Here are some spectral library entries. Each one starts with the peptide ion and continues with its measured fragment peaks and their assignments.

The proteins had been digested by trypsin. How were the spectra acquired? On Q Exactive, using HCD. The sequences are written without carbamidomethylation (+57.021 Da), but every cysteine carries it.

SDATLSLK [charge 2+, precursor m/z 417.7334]
(60.045,33) "a1"
(63.952,11)
(70.066,26)
(72.082,37)
(74.061,24) "immonium T"
(84.045,9)
(84.082,17) "immonium K-17"
(86.097,100) "immonium L/I"
(87.056,5)
(88.040,5) "immonium D"
(96.873,5)
(102.056,5)
(110.072,5)
(115.050,9)
(120.081,38)
(129.103,34) "y1-18"
(130.087,14) "y1-17"
(131.082,10)
(136.076,15)
(143.118,16)
(147.113,32) "y1"
(157.061,46)
(157.133,10)
(171.113,6)
(173.093,5) "internal-AT"
(173.129,10) "internal-LS-28"
(175.072,47) "a2"
(175.119,26)
(177.103,5)
(183.114,4) "internal-LS-18"
(185.130,5)
(187.072,4) "internal-DA"
(201.124,16) "internal-LS"
(203.067,56) "b2"
(207.113,5)
(218.150,20)
(229.118,9)
(249.124,8)
(256.093,4) "b3-18"
(260.197,10) "y2"
(272.170,4)
(274.105,6) "b3"
(288.204,4)
(315.204,8)
(347.228,16) "y3"
(355.199,5)
(361.185,5)
(432.736,4)
(460.314,16) "y4"
(470.228,4) "b5-18"
(474.271,4)
(478.241,4)
(487.248,5)
(518.756,7)
(557.328,4)
(561.362,19) "y5"
(576.275,5)
(604.313,7)
(614.389,6) "y6-18"
(632.398,40) "y6"
(686.375,4)
(719.344,5)
(720.345,6)
(747.432,7) "y7"
Assignment confidence: confident, 99%

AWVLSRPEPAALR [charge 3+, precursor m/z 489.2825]
(119.049,1)
(120.081,15)
(129.102,3)
(130.065,4)
(132.081,10)
(136.076,34)
(143.118,2)
(158.093,2) "y1-17"
(159.092,4) "immonium W"
(170.060,2)
(175.119,10) "y1"
(177.102,2)
(178.086,3)
(185.165,2) "internal-VL-28"
(187.087,21)
(199.181,2)
(201.124,2) "internal-LS"
(207.113,2)
(213.103,1)
(213.159,1) "internal-VL"
(223.108,14)
(229.118,2)
(230.129,17) "a2"
(235.107,2)
(240.134,1) "internal-PAA"
(248.139,5)
(251.103,5)
(258.124,29) "b2"
(322.187,4)
(342.203,2)
(357.188,2)
(364.174,2)
(389.868,2)
(451.229,6)
(454.254,2)
(455.768,1)
(456.292,1) "internal-VLSR"
(456.724,1)
(459.928,3)
(474.267,2)
(498.784,11) "y9^2"
(518.313,2)
(522.268,4)
(527.330,5) "y5"
(546.318,1) "y10-18^2"
(547.803,1)
(555.325,46) "y10^2"
(562.263,1)
(580.274,8)
(584.300,2)
(589.353,3)
(596.350,2) "y11-17^2"
(604.859,100) "y11^2"
(635.350,3)
(682.386,2)
(697.898,3) "y12^2"
(704.375,8)
(727.341,18)
(748.432,2)
(753.426,6) "y7"
(796.362,1)
(814.372,19)
(851.450,2)
(863.465,2)
Assignment confidence: confident, 99%

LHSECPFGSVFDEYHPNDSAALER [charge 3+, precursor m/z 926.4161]
(223.155,16) "a2"
(225.098,4) "internal-HS"
(234.124,22)
(251.150,100) "b2"
(301.129,4) "internal-YH"
(320.172,6) "b3-18"
(338.182,18) "b3"
(377.112,4) "internal-SEC"
(449.214,7) "b4-18"
(467.225,11) "b4"
(486.741,8) "y9^2"
(514.171,3) "internal-HSEC"
(536.246,3)
(546.265,4) "y10-18^2"
(555.272,10) "y10^2"
(599.260,6) "a5"
(609.243,4) "b5-18"
(627.256,25) "b5"
(636.803,7) "y11^2"
(646.352,18) "y6"
(701.325,7) "y12^2"
(734.344,4)
(750.348,3)
(761.379,3) "y7"
(832.371,5) "y14^2"
(833.404,6)
(862.405,14)
(871.374,5) "b7"
(874.413,4)
(875.424,4) "y8"
(881.900,3) "y15^2"
(882.715,5)
(888.720,25) "y23^3"
(892.379,3)
(903.382,9) "b15^2"
(914.739,9)
(920.414,22) "precursor-18^3"
(953.932,10) "y17^2"
(972.474,98) "y9"
(1015.430,3) "b9"
(1027.467,5) "y18^2"
(1066.974,4)
(1075.994,54) "y19^2"
(1096.481,3) "b10-18"
(1109.533,17) "y10"
(1114.497,4) "b10"
(1147.497,5) "y20-17^2"
(1156.009,20) "y20^2"
(1179.510,6)
(1211.526,4) "y21-18^2"
(1220.532,12) "y21^2"
(1255.050,6) "y22-18^2"
(1255.538,11) "y22-17^2"
(1264.054,64) "y22^2"
(1266.004,5)
(1272.599,6) "y11"
(1376.595,5) "b12"
(1401.639,6) "y12"
(1433.758,10)
(1505.637,7) "b13"
(1516.665,5) "y13"
(1555.615,8)
(1663.739,6) "y14"
(1668.698,9) "b14"
Assignment confidence: confident, 99%